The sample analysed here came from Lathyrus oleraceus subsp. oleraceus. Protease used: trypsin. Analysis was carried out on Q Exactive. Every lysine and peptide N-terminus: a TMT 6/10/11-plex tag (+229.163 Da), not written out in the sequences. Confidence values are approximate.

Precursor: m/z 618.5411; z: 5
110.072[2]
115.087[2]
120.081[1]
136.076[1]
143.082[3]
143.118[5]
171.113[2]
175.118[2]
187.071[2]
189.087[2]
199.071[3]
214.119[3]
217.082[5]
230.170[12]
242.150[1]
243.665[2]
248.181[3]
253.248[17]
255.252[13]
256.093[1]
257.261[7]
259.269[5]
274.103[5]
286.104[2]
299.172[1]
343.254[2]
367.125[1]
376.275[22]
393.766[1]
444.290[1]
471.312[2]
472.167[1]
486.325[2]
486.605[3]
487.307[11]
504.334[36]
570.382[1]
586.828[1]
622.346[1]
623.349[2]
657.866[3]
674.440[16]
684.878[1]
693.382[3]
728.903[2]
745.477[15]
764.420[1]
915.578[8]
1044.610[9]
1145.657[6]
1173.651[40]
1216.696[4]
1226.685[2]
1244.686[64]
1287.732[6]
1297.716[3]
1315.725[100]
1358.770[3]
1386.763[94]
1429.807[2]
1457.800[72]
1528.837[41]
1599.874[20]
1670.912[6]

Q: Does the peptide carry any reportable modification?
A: No, nothing to report.

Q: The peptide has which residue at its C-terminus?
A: K, lysine.

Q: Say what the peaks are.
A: 376.275 y1; 504.334 y2; 674.440 y4; 745.477 y5; 393.766 b3(2+); 1044.610 b5; 1173.651 b6; 1244.686 b7; 1315.725 b8; 1386.763 b9; 1457.800 b10; 1528.837 b11; 1599.874 b12; 1670.912 b13; 486.325 y2-18; 487.307 y2-17; 622.346 y10-17(2+); 1226.685 b7-18; 1297.716 b8-18; 684.878 b9-18(2+); 1145.657 a6; 1216.696 a7; 1287.732 a8; 1358.770 a9; 1429.807 a10; 115.087 internal-AA-28; 143.082 internal-AA; 143.118 internal-GI-28; 171.113 internal-GI; 187.071 internal-EG; 189.087 internal-SE-28; 199.071 internal-SE-18; 214.119 internal-AAA; 217.082 internal-SE; 242.150 internal-IQ; 256.093 internal-SEG-18; 274.103 internal-SEG; 299.172 internal-GIQ; 230.170 tag ion

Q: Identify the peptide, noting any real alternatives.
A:
1. QKAEEEAAAAAAAASESEGIAGIQK	99%

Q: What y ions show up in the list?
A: y1, y2, y4 and y5.

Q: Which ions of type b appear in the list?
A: b3, b5, b6, b7, b8, b9, b10, b11, b12 and b13.

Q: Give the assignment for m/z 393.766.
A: Peak m/z 393.766 -> b3(2+): the first 3 residues (QKA), charge 2+.

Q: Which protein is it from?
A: Calnexin homolog (KIW84_051818, A0A9D4WNC7, Pisum sativum), residues 422 to 446.